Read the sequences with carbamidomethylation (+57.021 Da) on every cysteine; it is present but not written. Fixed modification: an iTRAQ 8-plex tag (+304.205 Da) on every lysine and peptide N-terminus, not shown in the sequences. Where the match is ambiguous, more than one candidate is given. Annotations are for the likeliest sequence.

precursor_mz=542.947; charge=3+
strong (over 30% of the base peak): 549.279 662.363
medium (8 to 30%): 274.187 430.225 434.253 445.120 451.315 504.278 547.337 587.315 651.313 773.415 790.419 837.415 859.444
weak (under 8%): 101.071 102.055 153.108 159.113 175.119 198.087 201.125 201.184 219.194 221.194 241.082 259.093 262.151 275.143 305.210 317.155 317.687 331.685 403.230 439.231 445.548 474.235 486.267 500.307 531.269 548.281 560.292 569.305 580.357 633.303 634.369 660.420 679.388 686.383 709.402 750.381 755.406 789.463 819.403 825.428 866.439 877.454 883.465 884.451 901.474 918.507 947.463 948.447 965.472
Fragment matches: {"175.119": "y1", "274.187": "y2", "403.230": "y3", "504.278": "y4", "651.313": "y5", "750.381": "y6", "837.415": "y7", "965.472": "y8", "434.253": "b1", "549.279": "b2", "662.363": "b3", "790.419": "b4", "877.454": "b5", "486.267": "y4-H2O", "587.315": "y5-CH4SO", "633.303": "y5-H2O", "317.155": "y5-H2O++", "686.383": "y6-CH4SO", "773.415": "y7-CH4SO", "819.403": "y7-H2O", "901.474": "y8-CH4SO", "947.463": "y8-H2O", "948.447": "y8-NH3", "474.235": "y8-H2O++", "531.269": "b2-H2O", "859.444": "b5-H2O", "634.369": "a3", "101.071": "imm(Q)", "102.055": "imm(E)", "305.210": "tag ion"}
Top hit: EDIQSVM(ox)TEVR, near certain, 99%
Elemental formula: C60[13C]7H115N18[15N]O25S | Explained intensity: 72% | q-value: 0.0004 | Protein: Coatomer subunit beta (Copb1, P23514) | Location: 470-480 | Observed mass: 1625.819 Da | Stretches of unproven order: none

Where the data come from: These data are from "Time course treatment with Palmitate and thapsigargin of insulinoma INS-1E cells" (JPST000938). The sample was taken from Rattus rattus. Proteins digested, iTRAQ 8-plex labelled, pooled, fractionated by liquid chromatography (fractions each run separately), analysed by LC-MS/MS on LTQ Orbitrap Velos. Digested with trypsin. Acquisition: HCD on LTQ Orbitrap Velos.